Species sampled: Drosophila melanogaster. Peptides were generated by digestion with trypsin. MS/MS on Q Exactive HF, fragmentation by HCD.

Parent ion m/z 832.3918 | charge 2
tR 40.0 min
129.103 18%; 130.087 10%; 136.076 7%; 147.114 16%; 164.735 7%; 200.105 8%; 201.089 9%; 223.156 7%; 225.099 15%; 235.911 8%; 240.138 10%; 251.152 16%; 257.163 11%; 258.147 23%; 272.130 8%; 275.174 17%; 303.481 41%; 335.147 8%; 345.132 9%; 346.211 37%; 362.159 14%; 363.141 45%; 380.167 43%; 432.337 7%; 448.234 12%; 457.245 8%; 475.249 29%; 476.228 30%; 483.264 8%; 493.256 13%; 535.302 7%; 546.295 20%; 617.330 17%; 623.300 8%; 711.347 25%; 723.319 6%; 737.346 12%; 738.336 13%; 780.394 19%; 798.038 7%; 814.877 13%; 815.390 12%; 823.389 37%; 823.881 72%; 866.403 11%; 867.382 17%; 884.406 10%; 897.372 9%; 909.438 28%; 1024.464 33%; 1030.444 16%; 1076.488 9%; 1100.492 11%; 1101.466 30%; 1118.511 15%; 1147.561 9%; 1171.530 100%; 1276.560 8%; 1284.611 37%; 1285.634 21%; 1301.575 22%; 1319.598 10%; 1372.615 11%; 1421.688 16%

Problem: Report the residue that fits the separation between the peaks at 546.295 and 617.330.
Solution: The gap equals 71.035 and corresponds to alanine (A), which has a residue mass of 71.037.

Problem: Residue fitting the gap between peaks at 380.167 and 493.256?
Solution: The spacing comes out at 113.089. That corresponds to leucine or isoleucine (L/I), residue mass 113.084.

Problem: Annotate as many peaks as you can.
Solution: 147.114 y_1 +K, 275.174 y_2 +Q, 346.211 y_3 +A, 475.249 y_4 +E, 546.295 y_5 +A, 617.330 y_6 +A, 780.394 y_7 +Y, 909.438 y_8 +E, 1024.464 y_9 +D, 1171.530 y_10 +F, 1284.611 y_11 +L, 1421.688 y_12 +H, 711.347 y_12^2, 380.167 b_3 +QNH, 493.256 b_4 +L, 884.406 b_7 +FDE, 1118.511 b_9 +YA, 129.103 y_1-H2O, 130.087 y_1-NH3, 257.163 y_2-H2O, 258.147 y_2-NH3, 457.245 y_4-H2O, 225.099 b_2-H2O, 362.159 b_3-H2O, 363.141 b_3-NH3, 476.228 b_4-NH3, 623.300 b_5-NH3, 737.346 b_6-H2O, 738.336 b_6-NH3, 867.382 b_7-NH3, 1030.444 b_8-NH3, 1100.492 b_9-H2O, 1101.466 b_9-NH3, 1301.575 b_11-NH3, 1372.615 b_12-NH3, 823.389 p-H2O^2, 823.881 p-NH3^2, 200.105 AQ internal, 201.089 AE internal, 223.156 HL-CO internal, 251.152 HL internal, 136.076 Imm-Y

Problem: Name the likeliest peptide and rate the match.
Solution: {"QNHLFDEYAAEAQK": 0.99}

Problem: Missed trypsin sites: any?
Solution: There are none.

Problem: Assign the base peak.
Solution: m/z 1171.530 represents y_10, namely the last 10 residues (FDEYAAEAQK), charge 1+.

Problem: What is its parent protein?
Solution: Cysteine--tRNA ligase, cytoplasmic (CysRS, Q7KN90), residues 99 to 112.